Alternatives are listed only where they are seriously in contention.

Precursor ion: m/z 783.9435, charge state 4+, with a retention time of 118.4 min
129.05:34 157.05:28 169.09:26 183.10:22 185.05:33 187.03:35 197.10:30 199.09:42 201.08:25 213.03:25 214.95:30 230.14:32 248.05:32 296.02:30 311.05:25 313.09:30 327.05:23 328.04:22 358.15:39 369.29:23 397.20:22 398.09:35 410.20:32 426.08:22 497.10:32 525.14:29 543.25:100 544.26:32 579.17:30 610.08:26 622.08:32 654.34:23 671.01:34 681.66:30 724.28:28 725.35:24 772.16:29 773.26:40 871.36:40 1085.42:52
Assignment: AKQPDLAPGLTTIGASPTQTVTLVTQPVVTK
Match probability: 90%
Elemental formula: C139H238N36O45; Calculated monoisotopic mass: 3131.7442 Da; Error: +0.2 ppm; Share of listed intensity explained: 41%; Bonds covered: 9 of 30; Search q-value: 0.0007; From protein: Dystrophin (DMD, P11532); Protein's organism: Homo sapiens; Residues the ladder does not order: A1-P4, D5-L6, P8-V21, T22-L23, P27-V29, T30-K31
Peak labels:
* 248.05 = y2
* 543.25 = y5
* 671.01 = y6
* 772.16 = y7
* 871.36 = y8
* 1085.42 = y10
* 213.03 = b4²⁺
* 327.05 = b6²⁺
* 724.28 = b7
* 129.05 = y1-H2O
* 525.14 = y5-H2O
* 311.05 = b3-NH3
* 397.20 = a4
* 654.34 = y6-NH3 or b13²⁺
* 544.26 = y5 isotope

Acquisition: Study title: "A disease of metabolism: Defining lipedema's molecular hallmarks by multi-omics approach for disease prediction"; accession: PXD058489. The sample material stems from Homo sapiens. Recorded for this sample: run type: fraction series; material: subcutaneous adipose tissue; fraction: gel slice 1. Digest: trypsin. The experiment used Orbitrap Fusion Lumos as its mass spectrometer. Fragments were measured at unit resolution, so match them within 0.5 m/z.